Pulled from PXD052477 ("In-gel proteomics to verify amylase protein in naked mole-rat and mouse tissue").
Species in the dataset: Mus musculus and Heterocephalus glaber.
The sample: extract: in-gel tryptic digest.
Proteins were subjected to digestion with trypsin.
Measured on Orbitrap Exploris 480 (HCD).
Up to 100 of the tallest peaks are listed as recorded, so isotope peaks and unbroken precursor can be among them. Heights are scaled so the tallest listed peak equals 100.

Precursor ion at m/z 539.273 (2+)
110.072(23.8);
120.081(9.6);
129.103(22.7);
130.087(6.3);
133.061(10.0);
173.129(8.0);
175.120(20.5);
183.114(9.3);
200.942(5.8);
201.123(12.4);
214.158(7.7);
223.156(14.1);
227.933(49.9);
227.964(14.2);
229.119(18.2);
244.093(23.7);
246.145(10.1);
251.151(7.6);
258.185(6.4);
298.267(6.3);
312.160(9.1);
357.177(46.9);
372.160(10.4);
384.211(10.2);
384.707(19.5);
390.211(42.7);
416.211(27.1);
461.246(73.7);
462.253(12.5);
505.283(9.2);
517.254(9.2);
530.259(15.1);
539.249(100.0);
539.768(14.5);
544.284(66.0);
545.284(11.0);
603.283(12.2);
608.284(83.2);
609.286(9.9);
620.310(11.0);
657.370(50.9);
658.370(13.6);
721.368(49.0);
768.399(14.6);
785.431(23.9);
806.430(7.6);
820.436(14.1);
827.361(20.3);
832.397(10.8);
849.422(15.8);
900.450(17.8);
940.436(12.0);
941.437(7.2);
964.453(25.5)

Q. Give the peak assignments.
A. 175.120 -> y1 | 201.123 -> a2 | 229.119 -> b2 | 244.093 -> DQ internal | 357.177 -> b3 | 390.211 -> y4 | 416.211 -> y8-H2O²⁺ | 461.246 -> y5 | 462.253 -> y5 iso1 | 544.284 -> y6-CH4SO | 545.284 -> y6-CH4SO iso1 | 608.284 -> y6 | 609.286 -> y6 iso1 | 657.370 -> y7-CH4SO | 658.370 -> y7-CH4SO iso1 | 721.368 -> y7 | 785.431 -> y8-CH4SO | 832.397 -> b8 | 849.422 -> y8 | 900.450 -> y9-CH4SO | 964.453 -> y9

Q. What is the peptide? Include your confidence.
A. LDQLM[+15.9949]AGSAR [high, 99%]

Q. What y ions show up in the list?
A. y1, y4, y5, y6, y7, y8 and y9.

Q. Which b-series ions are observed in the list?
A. b2, b3 and b8.